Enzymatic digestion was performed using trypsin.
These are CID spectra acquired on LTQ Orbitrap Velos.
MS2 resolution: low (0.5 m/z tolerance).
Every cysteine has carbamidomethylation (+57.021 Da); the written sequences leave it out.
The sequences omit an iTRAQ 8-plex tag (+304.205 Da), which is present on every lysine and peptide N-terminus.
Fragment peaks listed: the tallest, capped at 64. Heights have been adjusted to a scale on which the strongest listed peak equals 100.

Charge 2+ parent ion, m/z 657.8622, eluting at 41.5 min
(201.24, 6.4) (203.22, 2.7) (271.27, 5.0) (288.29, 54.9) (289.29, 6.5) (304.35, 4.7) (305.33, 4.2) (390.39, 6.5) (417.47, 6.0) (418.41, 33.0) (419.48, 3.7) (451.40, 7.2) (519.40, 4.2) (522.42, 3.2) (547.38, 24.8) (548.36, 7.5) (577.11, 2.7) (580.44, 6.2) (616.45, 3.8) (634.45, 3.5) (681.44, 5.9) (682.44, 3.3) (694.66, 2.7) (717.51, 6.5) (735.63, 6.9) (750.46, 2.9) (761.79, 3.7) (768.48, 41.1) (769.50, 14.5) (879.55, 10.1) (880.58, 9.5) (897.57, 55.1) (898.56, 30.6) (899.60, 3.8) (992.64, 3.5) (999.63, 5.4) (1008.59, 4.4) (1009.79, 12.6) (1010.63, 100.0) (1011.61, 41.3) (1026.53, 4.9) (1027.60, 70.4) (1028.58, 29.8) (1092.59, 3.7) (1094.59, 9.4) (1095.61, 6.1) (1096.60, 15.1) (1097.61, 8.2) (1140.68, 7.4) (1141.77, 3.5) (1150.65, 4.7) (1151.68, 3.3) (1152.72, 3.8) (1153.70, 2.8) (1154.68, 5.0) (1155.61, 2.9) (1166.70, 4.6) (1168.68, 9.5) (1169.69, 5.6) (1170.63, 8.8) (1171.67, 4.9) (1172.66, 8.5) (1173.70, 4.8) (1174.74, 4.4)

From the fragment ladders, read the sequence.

The neutral mass is 1313.710 Da for the 2+ precursor at m/z 657.8622.

y ions read from the C-terminal end; the starting point is water plus a proton (19.018):
y2 288.29: +269.27 = a gap (could be L/I + R, in either order)
y3 417.47: +129.18 = E
y4 580.44: +162.97 = Y
y5 681.44: +101.00 = T
y6 768.48: +87.04 = S
y7 897.57: +129.09 = E
Last y -> MH+ (whole peptide): 417.15 = L/I with the terminal +304.21

b ladder, starting at 1.007 for a proton, read from the N-terminus:
b1 418.41: +417.40 = L/I with the terminal +304.21
b2 547.38: +128.97 = E
b3 634.45: +87.07 = S
b4 735.63: +101.18 = T
b6 1027.60: +291.97 = a gap (could be E + Y, in either order)
b7 1140.68: +113.08 = L/I
MH+ minus water minus the last b ion: 156.03 = R

The peptide in the match is LESTYEIR, at 1313.713 Da by calculation. Note that the steps do not separate L from I.

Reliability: 99%
Interpreted peaks: 288.29 y2; 417.47 y3; 580.44 y4; 681.44 y5; 768.48 y6; 897.57 y7; 418.41 b1; 547.38 b2; 634.45 b3; 735.63 b4; 1027.60 b6; 1140.68 b7; 271.27 y2-17; 750.46 y6-18; 879.55 y7-18; 616.45 b3-18; 717.51 b4-18; 390.39 a1; 519.40 a2; 999.63 a6; 419.48 b1+i; 548.36 b2+i; 682.44 y5+i; 769.50 y6+i; 1028.58 b6+i; 1141.77 b7+i